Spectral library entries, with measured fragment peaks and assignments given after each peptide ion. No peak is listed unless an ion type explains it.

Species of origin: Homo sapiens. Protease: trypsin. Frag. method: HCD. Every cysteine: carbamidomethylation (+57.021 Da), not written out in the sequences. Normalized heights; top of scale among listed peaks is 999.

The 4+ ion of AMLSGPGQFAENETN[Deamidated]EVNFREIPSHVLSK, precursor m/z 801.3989
101.072	195	imm Q
102.056	303	imm E
110.072	236	imm H
120.082	888	imm F
129.103	338	y1-H2O
130.087	178	y1-NH3
147.113	437	y1
175.091	769	a2
203.086	999	b2
215.140	255	y4-NH3++
283.141	320	int PGQ
347.231	175	y3
713.891	177	y12++
742.354	308	b8
763.419	258	y13++
767.439	291	y7
827.956	557	y14++
885.467	620	y15++
885.969	787	y15++ 13C
935.995	646	y16++
1000.507	198	y17++
1057.537	478	y18++
1058.032	798	y18++ 13C
1113.537	185	y19-NH3++
1122.032	203	y19++
1157.562	238	y20++
1158.065	380	y20++ 13C
Estimated probability: 0.98

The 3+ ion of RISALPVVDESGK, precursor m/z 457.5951
129.103	43	y1-H2O
130.087	15	y1-NH3
147.113	30	y1
169.134	197	int PV-CO
186.124	17	y2-H2O
197.129	93	int PV
204.135	60	y2
215.104	18	int VD
245.077	21	int DE
291.167	151	y3
296.198	16	int PVV
319.704	44	b6++
344.147	18	int VDE
357.226	21	b3
400.267	145	a4
402.199	56	y4-H2O
410.252	12	b4-H2O
411.227	34	int PVVD
415.717	243	y8++
420.210	119	y4
428.263	498	b4
513.353	336	a5
535.238	239	y5
541.347	999	b5
616.296	17	y6-H2O
634.306	589	y6
709.475	52	a7
733.375	206	y7
737.471	108	b7
830.428	197	y8
Estimated probability: 0.99